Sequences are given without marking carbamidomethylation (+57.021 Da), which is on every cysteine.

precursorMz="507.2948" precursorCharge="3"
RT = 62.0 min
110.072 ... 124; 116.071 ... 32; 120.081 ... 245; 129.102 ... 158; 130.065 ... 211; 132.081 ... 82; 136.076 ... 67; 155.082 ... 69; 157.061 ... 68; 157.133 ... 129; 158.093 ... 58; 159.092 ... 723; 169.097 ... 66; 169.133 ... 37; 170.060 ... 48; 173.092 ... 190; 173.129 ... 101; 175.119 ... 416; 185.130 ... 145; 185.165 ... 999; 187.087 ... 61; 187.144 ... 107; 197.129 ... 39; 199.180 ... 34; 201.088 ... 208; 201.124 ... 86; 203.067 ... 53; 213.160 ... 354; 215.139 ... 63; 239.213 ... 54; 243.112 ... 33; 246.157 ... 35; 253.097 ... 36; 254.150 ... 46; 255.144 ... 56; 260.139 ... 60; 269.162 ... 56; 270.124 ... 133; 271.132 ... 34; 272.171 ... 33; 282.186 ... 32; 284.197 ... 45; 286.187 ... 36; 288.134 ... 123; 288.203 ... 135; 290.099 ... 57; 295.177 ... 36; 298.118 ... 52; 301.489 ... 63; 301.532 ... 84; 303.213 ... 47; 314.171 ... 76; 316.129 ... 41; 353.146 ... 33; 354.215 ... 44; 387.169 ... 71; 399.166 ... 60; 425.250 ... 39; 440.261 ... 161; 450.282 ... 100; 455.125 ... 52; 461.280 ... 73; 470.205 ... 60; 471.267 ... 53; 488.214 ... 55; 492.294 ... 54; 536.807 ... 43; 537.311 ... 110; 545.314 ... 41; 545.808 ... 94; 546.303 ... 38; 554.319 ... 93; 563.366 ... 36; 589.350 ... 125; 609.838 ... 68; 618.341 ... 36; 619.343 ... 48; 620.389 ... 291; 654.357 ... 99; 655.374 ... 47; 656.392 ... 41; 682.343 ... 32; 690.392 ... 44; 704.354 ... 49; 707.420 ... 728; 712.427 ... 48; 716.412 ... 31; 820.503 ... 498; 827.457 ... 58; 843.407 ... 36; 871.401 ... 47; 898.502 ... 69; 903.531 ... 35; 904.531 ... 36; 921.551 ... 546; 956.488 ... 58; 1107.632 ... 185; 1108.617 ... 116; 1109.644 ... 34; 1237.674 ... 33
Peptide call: VLAEWTLSGLFKR [99%]
Mods: none | Chemical formula: C72H114N18O18 | Theoretical neutral mass: 1518.8558 Da | Mass error: +4.4 ppm | Intensity explained: 68% | Backbone bonds with an ion: 11 of 12 | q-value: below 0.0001 | Species: Streptomyces peucetius | Neutral mass: 1518.863 Da | Order not fixed by the main ion series: V1-L2
Interpreted peaks:
185.165	a2+
707.420	y6+
159.092	imm W
921.551	y8+
820.503	y7+
175.119	y1+
213.160	b2+
620.389	y5+
120.081	imm F
201.088	internal AE
173.092	internal AE-CO
1107.632	y9+
185.130	internal LA
270.124	internal WT-H2O
157.133	internal LA-CO
288.134	internal WT
187.144	internal TL-CO
173.129	internal LS-CO
450.282	y3+
654.357	y11++
545.808	y9-NH3++
554.319	y9++
201.124	internal LS
314.171	internal LAE
461.280	y8++
387.169	internal AEW
609.838	y10-H2O++
215.139	internal TL
260.139	internal WT-CO
158.093	y1-NH3+
488.214	internal AEWT
298.118	internal EW-H2O
303.213	y2+
284.197	b3+
354.215	y6++
690.392	y6-NH3+
316.129	internal EW
545.314	y9-H2O++
197.129	internal TL-H2O
904.531	y8-NH3+
286.187	y2-NH3+
563.366	y4+
282.186	y4++

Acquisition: Taxonomy: Streptomyces peucetius subsp. caesius. The peptides result from digestion with trypsin. MS2 spectra: HCD, acquired on Q Exactive HF.